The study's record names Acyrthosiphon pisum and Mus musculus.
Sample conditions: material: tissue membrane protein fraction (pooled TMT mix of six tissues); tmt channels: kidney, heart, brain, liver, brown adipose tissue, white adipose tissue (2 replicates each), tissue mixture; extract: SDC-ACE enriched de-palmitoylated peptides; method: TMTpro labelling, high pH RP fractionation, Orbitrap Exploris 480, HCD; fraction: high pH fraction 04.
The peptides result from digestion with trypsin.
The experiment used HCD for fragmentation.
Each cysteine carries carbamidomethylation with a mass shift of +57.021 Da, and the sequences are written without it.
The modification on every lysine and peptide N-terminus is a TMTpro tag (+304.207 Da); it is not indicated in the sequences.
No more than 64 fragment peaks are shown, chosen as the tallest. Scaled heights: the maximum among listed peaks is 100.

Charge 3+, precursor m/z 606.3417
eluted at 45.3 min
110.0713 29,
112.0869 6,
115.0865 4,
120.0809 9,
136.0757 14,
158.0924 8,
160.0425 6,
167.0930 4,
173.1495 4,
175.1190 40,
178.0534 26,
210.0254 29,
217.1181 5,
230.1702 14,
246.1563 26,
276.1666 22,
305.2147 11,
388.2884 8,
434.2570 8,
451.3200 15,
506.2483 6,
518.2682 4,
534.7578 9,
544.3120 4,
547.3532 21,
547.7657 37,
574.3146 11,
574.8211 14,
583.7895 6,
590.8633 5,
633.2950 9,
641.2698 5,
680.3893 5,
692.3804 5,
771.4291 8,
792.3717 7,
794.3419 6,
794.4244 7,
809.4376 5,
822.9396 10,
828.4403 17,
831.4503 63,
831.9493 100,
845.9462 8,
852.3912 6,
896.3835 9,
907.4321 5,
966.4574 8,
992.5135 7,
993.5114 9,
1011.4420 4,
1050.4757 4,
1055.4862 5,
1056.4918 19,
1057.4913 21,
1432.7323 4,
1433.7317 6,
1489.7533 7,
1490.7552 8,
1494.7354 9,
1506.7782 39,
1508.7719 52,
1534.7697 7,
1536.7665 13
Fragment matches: 175.1190: y1+ +R; 276.1666: y2+ +T; 852.3912: y7+; 692.3804: y9++ +VK; 434.2570: b1+ +E; 590.8633: b5++; 771.4291: b8++ +MTE; 158.0924: y1-NH3+; 112.0869: Imm-R-NH3; 305.2147: cleaved tag
Peptide: EVKSQMTETR (90%)
PTMs: only the fixed ones | Calculated mass: 1816.0010 Da | Error: +1.3 ppm | Matched intensity: 13% | Bonds covered: 5 of 9 | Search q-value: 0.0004 | Source protein: Titin (Ttn, A2ASS6) | Taxon: Mus musculus | Measured neutral mass: 1816.003 Da